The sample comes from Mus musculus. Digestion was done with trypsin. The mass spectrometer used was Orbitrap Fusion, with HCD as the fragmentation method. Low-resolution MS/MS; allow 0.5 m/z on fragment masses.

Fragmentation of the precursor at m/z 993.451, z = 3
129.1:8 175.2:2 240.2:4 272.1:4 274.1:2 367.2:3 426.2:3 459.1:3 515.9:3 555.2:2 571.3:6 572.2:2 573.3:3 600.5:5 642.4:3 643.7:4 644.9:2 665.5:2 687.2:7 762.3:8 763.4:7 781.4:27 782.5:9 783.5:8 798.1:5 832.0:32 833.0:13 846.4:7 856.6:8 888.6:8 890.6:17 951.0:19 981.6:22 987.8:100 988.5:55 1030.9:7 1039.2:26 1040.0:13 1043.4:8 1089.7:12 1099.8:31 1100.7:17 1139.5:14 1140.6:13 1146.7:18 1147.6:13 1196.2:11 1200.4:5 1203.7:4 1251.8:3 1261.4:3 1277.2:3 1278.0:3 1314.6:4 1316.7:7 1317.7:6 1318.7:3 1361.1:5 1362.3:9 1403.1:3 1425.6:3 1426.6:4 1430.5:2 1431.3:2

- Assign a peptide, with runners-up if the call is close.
  1. KENSEVNTPGFLPNHDHSEQYEHNR - 0.99

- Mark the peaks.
  175.2 (y1+), 240.2 (b2-H2O+), 272.1 (y2-NH3+), 426.2 (y3+), 459.1 (b4+), 555.2 (y4+), 571.3 (b5-NH3+), 572.2 (b5-NH3+ iso1), 600.5 (y9++), 832.0 (y13++), 846.4 (y6+), 888.6 (y14++), 890.6 (b16++), 951.0 (y24+++), 981.6 (b9-H2O+ or y16-H2O++), 987.8 (parent-H2O+++), 1039.2 (y17++), 1089.7 (y18++), 1146.7 (y19++), 1196.2 (y20++), 1277.2 (b22++), 1314.6 (y10+), 1316.7 (b12+), 1317.7 (b12+ iso1), 1361.1 (y23++), 1425.6 (y24++)